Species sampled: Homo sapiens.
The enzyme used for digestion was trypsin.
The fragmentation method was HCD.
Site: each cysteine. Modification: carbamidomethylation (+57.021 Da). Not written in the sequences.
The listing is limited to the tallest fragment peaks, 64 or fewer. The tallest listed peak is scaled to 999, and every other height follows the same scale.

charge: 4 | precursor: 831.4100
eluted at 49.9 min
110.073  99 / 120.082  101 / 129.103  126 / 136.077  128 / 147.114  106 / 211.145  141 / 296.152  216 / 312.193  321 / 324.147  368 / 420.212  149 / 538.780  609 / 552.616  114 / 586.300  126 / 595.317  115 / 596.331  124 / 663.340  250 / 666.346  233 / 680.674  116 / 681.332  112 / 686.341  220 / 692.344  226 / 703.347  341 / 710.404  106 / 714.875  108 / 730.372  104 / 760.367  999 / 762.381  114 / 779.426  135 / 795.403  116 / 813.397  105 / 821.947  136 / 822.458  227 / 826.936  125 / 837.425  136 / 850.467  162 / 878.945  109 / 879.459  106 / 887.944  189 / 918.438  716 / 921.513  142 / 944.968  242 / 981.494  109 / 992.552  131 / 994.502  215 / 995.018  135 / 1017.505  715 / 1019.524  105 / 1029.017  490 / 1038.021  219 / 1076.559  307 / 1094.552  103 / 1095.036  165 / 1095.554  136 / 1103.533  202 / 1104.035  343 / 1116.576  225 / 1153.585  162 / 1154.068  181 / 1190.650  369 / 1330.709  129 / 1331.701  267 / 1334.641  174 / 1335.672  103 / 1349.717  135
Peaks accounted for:
* 760.367 = y7+
* 918.438 = y9+
* 1017.505 = y10+
* 538.780 = b9++
* 1029.017 = b20-H2O++
* 1104.035 = b21++ isotope
* 703.347 = y6+
* 1076.559 = b9+
* 663.340 = b19+++
* 944.968 = b18++
* 692.344 = b20+++
* 1116.576 = y11+
* 1038.021 = b20++
* 994.502 = b19++
* 1103.533 = b21++
* 887.944 = b17++
* 1334.641 = y13+
* 1095.036 = b21-NH3++
* 420.212 = y4+
* 837.425 = b16++
* 129.103 = y1-H2O+
* 878.945 = b17-H2O++
* 714.875 = b13++
* 147.114 = y1+
* 1019.524 = y30+++
* 813.397 = y8-H2O+
* 110.073 = imm H
Interpretation: HQELRDPTVPGPTSSATNVSMVVSAGPWSGEK isolated at M+1
How sure: fairly high
Mods: none; Formula: C142H225N41O49S; Matched intensity: 57%; Organism: Homo sapiens; Observed mass: 3321.611 Da (M+1 peak)